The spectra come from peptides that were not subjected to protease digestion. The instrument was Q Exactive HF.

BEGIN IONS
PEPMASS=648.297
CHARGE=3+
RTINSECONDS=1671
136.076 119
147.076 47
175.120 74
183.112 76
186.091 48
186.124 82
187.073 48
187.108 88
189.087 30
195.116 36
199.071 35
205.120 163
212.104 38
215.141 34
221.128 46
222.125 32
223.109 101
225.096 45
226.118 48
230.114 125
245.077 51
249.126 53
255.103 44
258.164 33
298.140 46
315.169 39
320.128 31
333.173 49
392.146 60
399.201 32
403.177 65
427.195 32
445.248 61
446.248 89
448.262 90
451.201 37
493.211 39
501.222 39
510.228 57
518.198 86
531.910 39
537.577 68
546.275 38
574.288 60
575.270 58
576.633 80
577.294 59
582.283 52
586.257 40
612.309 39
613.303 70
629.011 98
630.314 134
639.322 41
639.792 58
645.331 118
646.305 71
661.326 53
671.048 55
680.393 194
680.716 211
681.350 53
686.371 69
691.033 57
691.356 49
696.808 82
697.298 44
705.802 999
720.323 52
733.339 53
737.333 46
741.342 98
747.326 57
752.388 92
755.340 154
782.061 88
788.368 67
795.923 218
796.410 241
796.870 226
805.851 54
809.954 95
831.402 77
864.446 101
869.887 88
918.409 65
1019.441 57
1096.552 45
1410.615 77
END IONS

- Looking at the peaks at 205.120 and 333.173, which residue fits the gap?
  Here the gap is 128.053, a match for glutamine (Q) with its residue mass of 128.059.

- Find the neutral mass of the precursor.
  1941.869 Da = 3 × (m/z − 1.00728).

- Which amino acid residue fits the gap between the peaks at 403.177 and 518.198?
  Taking the difference yields 115.021, in agreement with aspartate (D), residue mass 115.027.

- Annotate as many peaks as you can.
  y2-H2O (187.108), y2 (205.120), y3-H2O (315.169), y3 (333.173), internal FED (392.146), b3 (403.177), b8-NH3(2+) (451.201), b9-H2O(2+) (501.222), b9(2+) (510.228), b4 (518.198), y6-H2O (630.314), b5 (646.305), b12-H2O(2+) (696.808), b12-NH3(2+) (697.298), b12(2+) (705.802), b13(2+) (755.340), b14(2+) (805.851), b15(2+) (869.887), b8 (918.409), b9 (1019.441), b12 (1410.615)

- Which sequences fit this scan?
  DRMDKNASTFEDVTQVS (prob. 0.99)

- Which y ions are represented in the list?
  y2 and y3.